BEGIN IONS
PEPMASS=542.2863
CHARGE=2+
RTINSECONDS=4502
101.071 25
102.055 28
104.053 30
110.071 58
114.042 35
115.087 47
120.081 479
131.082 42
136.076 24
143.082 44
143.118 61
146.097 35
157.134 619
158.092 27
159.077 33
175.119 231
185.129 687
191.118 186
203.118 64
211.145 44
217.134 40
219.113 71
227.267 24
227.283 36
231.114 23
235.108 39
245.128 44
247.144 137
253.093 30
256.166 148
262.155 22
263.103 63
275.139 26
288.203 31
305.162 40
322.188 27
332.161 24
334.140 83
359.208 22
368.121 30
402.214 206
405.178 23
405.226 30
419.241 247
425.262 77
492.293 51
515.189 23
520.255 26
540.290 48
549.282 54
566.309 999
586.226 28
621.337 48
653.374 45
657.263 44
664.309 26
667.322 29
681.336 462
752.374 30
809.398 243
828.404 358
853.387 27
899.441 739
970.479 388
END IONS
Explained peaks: 115.087: int AA-28, 120.081: imm F, 143.082: int AA, 157.134: a2, 158.092: y1-17, 175.119: y1, 185.129: b2, 191.118: int AF-28, 217.134: int FP-28, 219.113: int AF, 235.108: int FD-28, 245.128: int FP, 256.166: b3, 263.103: int FD, 305.162: y2-17, 322.188: y2, 334.140: int AFD, 402.214: y3-17, 405.178: int AAFD, 419.241: y3, 549.282: y4-17, 566.309: y4, 664.309: y5-17, 681.336: y5, 828.404: y6, 899.441: y7, 970.479: y8
Potential peptides:
1. LAAFDFPFR, 99%
Modified residues: none; Calculated monoisotopic mass: 1082.5549 Da; Mass error: +2.9 ppm; Matched intensity: 80%; Backbone bonds with an ion: 8 of 8; Neutral mass: 1082.558 Da; Cleavage: one end was not made by the enzyme; Order not fixed by the main ion series: none

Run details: The sample was digested using trypsin. Fragmentation used: HCD.